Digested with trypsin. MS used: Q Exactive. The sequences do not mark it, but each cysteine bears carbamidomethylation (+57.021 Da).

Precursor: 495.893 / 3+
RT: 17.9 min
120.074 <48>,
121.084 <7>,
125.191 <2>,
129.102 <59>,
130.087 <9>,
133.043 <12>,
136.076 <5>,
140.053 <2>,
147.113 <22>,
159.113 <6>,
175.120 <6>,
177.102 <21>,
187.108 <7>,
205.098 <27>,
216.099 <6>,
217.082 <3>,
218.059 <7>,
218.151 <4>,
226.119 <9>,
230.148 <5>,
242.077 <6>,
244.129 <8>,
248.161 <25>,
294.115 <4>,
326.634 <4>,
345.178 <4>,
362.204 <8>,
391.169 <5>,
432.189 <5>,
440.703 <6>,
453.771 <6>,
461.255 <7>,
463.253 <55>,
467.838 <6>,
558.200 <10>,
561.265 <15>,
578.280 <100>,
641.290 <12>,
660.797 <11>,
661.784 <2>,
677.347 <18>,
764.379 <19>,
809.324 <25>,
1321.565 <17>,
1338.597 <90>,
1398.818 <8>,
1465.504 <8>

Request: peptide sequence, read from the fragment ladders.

The precursor at m/z 495.893 with charge 3+ has a neutral mass of 1484.657 Da.

y ladder as read from the C-terminus, with water plus a proton (19.018) as the base:
y1 147.113: +128.095 = K
y2 248.161: +101.048 = T
y3 362.204: +114.043 = N
y4 463.253: +101.049 = T
y5 578.280: +115.027 = D
y6 677.347: +99.067 = V
y7 764.379: +87.032 = S
y? 1338.597: +574.218 = a gap that this step does not resolve
Step from the last y ion to MH+: 147.07 = F

The b-ion series, read from the N-terminus, with a start of 1.007 (one proton):
b2 205.098: +204.091 = possibly F + G
b? 809.324: +604.226 = a gap that this step does not resolve

Joining the ladders at b 205.098 and y 1338.597: 57.02 = G
Joining the ladders at b 205.098 and y 764.379: 517.19 = a gap that this step does not resolve

Reading, N- to C-terminus: FG{517.19}SVDTNTK (unresolved stretches are given as masses).

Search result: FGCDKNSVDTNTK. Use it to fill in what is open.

C[Carbamidomethyl]DKN weighs 517.195, for the gap of 517.19.
The whole peptide comes to 1484.657 Da, against 1484.657 measured.

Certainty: 99%
Fragment annotation: 129.102 (y(1)-H2O), 130.087 (y(1)-NH3), 133.043 (imm(C(cam))), 147.113 (y(1)), 159.113 (int SV-CO), 177.102 (a(2)), 187.108 (int SV), 205.098 (b(2)), 216.099 (int TN), 217.082 (int DT), 218.059 (int GC), 230.148 (y(2)-H2O), 244.129 (int DK), 248.161 (y(2)), 345.178 (y(3)-NH3), 362.204 (y(3)), 463.253 (y(4)), 578.280 (y(5)), 641.290 (y(11)++), 660.797 (y(12)-H2O++), 677.347 (y(6)), 764.379 (y(7)), 809.324 (b(7)), 1338.597 (y(12))